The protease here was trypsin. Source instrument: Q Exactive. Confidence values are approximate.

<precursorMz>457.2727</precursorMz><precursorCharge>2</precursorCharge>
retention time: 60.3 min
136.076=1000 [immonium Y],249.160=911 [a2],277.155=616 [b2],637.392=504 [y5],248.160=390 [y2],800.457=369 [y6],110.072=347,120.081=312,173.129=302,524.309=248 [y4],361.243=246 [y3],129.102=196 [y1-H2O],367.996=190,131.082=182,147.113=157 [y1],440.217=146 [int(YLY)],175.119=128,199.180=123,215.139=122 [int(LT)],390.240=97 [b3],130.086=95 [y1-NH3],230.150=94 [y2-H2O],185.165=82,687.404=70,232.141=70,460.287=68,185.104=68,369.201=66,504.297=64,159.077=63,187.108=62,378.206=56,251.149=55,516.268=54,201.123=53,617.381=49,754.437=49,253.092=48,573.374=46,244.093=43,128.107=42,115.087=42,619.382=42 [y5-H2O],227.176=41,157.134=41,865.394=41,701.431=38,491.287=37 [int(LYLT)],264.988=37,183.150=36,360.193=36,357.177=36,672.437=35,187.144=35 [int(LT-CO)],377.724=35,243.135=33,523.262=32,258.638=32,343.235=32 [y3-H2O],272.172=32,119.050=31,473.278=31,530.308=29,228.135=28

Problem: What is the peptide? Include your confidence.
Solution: IYLYLTK
P(correct): 0.90

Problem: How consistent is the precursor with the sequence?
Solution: That is an error of -1.3 ppm, since the calculated m/z is 457.2733.